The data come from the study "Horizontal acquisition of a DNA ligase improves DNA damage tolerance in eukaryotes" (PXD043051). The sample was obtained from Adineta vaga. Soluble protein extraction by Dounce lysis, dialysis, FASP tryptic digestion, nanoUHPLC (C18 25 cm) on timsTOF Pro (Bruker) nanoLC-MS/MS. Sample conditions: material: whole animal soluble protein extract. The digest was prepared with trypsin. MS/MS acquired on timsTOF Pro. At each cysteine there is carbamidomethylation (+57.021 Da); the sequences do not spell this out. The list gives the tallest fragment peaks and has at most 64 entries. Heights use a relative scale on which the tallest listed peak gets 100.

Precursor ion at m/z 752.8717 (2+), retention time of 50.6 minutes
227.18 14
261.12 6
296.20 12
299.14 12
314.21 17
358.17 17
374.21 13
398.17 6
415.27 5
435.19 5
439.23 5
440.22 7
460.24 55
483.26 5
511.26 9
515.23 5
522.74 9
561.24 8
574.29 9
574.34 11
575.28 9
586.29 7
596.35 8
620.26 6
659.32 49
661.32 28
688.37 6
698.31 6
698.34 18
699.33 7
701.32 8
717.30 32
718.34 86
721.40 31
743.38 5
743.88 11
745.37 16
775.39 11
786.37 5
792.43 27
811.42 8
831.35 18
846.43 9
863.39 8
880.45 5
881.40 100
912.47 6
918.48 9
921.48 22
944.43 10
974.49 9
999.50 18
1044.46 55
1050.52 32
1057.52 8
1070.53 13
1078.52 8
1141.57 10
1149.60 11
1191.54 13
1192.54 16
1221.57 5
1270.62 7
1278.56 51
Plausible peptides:
- LISFYYGSNPSEK (confidence 99%)
PTMs: none | Elemental formula: C70H101N15O22 | Monoisotopic mass: 1503.7246 Da | Intensity explained: 50% | Cleavages seen: 8 of 12 | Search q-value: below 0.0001 | Measured neutral mass: 1503.729 Da | Residues whose order the peaks leave open: P10-K13
Identified fragments: y8+ (881.40) | y7+ (718.34) | y4+ (460.24) | y9+ (1044.46) | y11+ (1278.56) | y6+ (661.32) | b3+ (314.21) | y10+ iso1 (1192.54) | b2+ (227.18) | y10+ (1191.54) | int SNP (299.14) | b3-H2O+ (296.20) | precursor-H2O++ (743.88) | y9++ (522.74) | y5+ (574.29) | int ISFY (511.26) | int SFYY (561.24) | y8-H2O+ (863.39) | y7-NH3+ (701.32) | int SFY (398.17)
Apparently also in the isolation window: SVPYLLNPDNDEK/2 at m/z 752.37, with y5+ (620.26) | y6+ (717.30) | y7+ (831.35) | y8+ (944.43) | y9+ (1057.52)